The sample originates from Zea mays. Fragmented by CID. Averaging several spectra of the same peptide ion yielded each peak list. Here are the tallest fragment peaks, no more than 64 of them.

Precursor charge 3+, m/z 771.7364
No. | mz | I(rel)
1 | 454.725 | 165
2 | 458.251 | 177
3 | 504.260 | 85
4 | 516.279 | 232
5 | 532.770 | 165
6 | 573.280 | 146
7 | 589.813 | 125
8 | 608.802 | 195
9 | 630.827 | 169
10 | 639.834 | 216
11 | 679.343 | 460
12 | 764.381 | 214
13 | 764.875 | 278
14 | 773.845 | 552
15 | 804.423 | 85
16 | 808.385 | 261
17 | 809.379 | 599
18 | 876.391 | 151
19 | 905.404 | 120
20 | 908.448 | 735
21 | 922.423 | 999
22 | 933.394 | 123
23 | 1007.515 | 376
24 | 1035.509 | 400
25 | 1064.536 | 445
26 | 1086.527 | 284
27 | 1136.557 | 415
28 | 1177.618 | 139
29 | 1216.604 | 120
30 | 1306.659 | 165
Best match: AIAAHSGSNVVGITINEYQVNR, probability 90%
Mods: none; Elemental formula: C99H161N31O33; Monoisotopic mass: 2312.1873 Da; Cleavages seen: 10 of 21
Peaks accounted for: 516.279: y4 | 679.343: y5 | 808.385: y6 | 922.423: y7 | 1035.509: y8 | 1136.557: y9 | 1306.659: y11 | 809.379: b9 | 908.448: b10 | 454.725: b10(2+) | 1007.515: b11 | 504.260: b11(2+) | 1064.536: b12 | 532.770: b12(2+) | 1177.618: b13 | 639.834: b14(2+) | 905.404: y7-NH3 | 630.827: b14-H2O(2+)